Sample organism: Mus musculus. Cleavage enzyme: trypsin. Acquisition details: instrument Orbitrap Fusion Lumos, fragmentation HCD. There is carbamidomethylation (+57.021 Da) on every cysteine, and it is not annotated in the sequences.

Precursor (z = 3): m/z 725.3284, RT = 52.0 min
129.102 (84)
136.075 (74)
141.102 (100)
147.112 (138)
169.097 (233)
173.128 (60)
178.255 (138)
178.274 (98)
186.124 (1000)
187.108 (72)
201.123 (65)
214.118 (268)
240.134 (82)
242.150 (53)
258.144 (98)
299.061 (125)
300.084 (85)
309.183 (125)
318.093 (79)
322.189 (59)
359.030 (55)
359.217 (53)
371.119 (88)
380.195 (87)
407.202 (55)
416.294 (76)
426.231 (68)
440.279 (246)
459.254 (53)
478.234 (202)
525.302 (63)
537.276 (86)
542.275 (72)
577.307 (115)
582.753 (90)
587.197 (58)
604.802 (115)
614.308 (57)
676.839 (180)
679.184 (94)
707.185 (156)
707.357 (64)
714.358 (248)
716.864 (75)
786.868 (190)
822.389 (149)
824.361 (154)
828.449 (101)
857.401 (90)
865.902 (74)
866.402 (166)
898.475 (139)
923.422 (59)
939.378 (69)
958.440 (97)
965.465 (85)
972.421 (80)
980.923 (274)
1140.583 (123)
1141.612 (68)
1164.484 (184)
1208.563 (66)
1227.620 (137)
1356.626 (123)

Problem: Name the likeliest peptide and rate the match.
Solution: {"NVDDSASEESNQALHVAMEK": "confident, 99%"}

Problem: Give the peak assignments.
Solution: y1 = 147.112, y3 = 407.202, y4 = 478.234, y5 = 577.307, y6 = 714.358, y8 = 898.475, y10 = 1140.583, y11 = 1227.620, y11++ = 614.308, y14++ = 786.868, y15++ = 822.389, y16++ = 865.902, y17++ = 923.422, y18++ = 980.923, b2 = 214.118, y1-H2O = 129.102, y2-H2O = 258.144, y16-NH3++ = 857.401, y18-NH3++ = 972.421, a2 = 186.124, int DDS-H2O = 300.084, int DDS = 318.093, int ALH = 322.189